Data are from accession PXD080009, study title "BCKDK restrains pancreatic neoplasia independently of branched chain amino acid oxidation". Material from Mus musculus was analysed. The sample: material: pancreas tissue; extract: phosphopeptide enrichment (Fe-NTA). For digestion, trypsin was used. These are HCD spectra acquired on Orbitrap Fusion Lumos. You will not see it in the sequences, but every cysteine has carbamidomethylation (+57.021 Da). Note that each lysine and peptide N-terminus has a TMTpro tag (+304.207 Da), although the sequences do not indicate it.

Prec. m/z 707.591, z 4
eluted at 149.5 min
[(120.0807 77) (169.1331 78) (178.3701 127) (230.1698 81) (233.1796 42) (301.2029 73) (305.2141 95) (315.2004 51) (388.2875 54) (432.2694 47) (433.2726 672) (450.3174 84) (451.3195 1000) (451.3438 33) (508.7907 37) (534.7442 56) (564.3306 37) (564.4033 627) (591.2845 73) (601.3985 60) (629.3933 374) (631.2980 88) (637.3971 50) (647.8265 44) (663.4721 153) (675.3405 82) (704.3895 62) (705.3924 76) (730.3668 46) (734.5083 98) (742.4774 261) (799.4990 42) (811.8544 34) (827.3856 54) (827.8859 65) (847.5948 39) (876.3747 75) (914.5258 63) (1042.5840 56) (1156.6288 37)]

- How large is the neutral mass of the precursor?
  Taking the proton mass 1.00728 off the m/z and then multiplying by 4 gives 2826.335 Da.

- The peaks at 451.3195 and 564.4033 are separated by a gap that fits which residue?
  The interval measures 113.0838 and matches leucine or isoleucine (L/I), residue mass 113.0841.

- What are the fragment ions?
  - cleaved tag, 305.21
- b(1), 433.27
- y(1), 451.32
- y(2), 564.40
- a(3), 601.40
- b(3), 629.39
- y(3), 663.47
- y(4), 734.51
- b(4), 742.48
- b(5), 799.50
- y(5), 847.59
- b(6), 914.53
- b(7), 1042.58
- b(8), 1156.63

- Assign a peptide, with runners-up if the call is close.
  QPVIGDQNS(+79.97)DS(+79.97)DEMLAVLK
Confidence: very strong

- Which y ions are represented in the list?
  y1, y2, y3, y4 and y5.